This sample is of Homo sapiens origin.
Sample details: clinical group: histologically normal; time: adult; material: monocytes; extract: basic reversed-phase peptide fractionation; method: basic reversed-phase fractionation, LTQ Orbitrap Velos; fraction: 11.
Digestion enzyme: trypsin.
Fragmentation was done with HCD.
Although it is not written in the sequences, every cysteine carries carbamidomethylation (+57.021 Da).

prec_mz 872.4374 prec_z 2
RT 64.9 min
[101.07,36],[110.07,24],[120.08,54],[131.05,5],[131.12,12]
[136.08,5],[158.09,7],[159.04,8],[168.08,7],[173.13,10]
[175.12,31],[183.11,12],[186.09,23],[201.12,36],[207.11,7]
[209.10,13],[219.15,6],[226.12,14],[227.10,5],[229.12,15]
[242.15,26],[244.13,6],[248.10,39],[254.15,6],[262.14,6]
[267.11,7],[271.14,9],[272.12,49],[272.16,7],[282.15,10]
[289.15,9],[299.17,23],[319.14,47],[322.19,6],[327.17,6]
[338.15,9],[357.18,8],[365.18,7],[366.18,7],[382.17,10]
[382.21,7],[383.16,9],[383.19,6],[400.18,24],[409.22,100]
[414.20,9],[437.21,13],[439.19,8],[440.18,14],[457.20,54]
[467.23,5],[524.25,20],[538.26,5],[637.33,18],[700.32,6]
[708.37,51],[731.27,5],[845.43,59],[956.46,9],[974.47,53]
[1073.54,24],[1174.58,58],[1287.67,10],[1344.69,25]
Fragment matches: 409.22 -> y3, 845.43 -> y7, 1174.58 -> y10, 457.20 -> b4, 120.08 -> immonium F, 974.47 -> y8, 708.37 -> y6, 272.12 -> b2, 201.12 -> TV internal, 101.07 -> immonium Q, 175.12 -> y1, 242.15 -> LQ internal, 1344.69 -> y12, 1073.54 -> y9, 400.18 -> b3, 110.07 -> immonium H, 299.17 -> LQG internal, 186.09 -> QG internal, 524.25 -> y4, 637.33 -> y5, 229.12 -> VE internal, 440.18 -> b4-NH3, 209.10 -> HA internal, 437.21 -> VEHA internal, 183.11 -> TV-H2O internal, 173.13 -> TV-CO internal, 382.17 -> b3-H2O, 1287.67 -> y11, 383.16 -> b3-NH3, 956.46 -> y8-H2O, 338.15 -> EHA internal, 439.19 -> b4-H2O, 159.04 -> b1, 158.09 -> y1-NH3, 272.16 -> GLT internal, 366.18 -> VEH internal, 267.11 -> EH internal, 254.15 -> GLT-H2O internal, 244.13 -> a2, 322.19 -> y2, 467.23 -> TVEH internal, 131.05 -> a1
Possible sequences:
1) (+43.01)-DLQGLTVEHAIDSFR | confident
Chemical formula: C75H118N22O26; Cleavages seen: 14 of 14; From protein: U4/U6.U5 tri-snRNP-associated protein 1 (SART1, O43290); Protein's organism: Homo sapiens; Order taken from the database: none